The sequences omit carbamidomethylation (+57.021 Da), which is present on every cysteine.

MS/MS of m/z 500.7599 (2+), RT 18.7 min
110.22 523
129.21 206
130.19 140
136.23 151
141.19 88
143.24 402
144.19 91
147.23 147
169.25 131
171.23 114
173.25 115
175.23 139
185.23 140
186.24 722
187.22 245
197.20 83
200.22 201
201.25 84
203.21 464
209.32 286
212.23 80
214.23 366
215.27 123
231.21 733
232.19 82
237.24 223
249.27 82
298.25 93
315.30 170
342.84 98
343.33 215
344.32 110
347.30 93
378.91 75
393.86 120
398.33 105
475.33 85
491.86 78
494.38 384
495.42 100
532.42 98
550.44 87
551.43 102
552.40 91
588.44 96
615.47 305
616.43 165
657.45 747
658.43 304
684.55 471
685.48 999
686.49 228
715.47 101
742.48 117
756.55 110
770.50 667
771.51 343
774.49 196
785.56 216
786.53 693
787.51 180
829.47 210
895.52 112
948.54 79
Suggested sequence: TEIYFATR
Assignment confidence: secure
Mods: none; Error: +2.7 ppm; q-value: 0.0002; Protein match: 30S ribosomal protein S9 (Nmar_0425, A9A5C2); Species: Nitrosopumilus maritimus; Measured neutral mass: 999.505 Da
Ions assigned: {"imm(Y)": 136.23, "y1": 175.23, "a2": 203.21, "b2": 231.21, "y3": 347.30, "precursor-H2O 2+": 491.86, "y4": 494.38, "y4 iso1": 495.42, "y5": 657.45, "y5 iso1": 658.43, "y6": 770.50, "y6 iso1": 771.51}

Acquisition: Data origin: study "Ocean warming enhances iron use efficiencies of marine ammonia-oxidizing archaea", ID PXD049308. The sample was obtained from Nitrosopumilus maritimus SCM1. Recorded for this sample: strain: SCM1; material: whole cells; medium: trace metal clean medium with 1 mM ammonia. The protein sample was treated with trypsin for digestion. MS instrument: Orbitrap Fusion. Fragment m/z values are accurate only to about 0.5.